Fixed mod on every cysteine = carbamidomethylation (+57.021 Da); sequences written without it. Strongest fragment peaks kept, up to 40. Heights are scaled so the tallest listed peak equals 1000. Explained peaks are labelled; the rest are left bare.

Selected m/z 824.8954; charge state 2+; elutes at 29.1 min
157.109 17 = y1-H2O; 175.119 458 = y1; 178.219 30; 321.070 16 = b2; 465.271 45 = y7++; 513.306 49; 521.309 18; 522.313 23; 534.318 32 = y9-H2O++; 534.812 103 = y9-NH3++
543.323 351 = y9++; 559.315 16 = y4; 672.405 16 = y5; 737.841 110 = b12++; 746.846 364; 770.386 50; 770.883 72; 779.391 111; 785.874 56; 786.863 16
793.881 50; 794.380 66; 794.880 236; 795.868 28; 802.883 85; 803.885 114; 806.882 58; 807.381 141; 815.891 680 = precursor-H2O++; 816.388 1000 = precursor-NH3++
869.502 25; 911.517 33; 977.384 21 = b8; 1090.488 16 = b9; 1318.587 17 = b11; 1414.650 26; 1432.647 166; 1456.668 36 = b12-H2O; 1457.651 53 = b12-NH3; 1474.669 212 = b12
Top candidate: CCQDGVTRLPMRR [0.99]
Modifications: only the fixed ones | Precursor error: +0.4 ppm | Explained intensity: 64% | Bonds covered: 7 of 12 | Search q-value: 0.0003 | Order taken from the database: Q3-D4, G5-V6, T7-R8, P10-M11

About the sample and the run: The sample under study is from Macaca mulatta. Recorded for this sample: material: depleted plasma; health: cortical injury of primary motor cortex; time: 14 days after injury (before second infusion). Protein cleavage by trypsin. For these measurements the instrument was Orbitrap Fusion Lumos and fragmentation was done by HCD.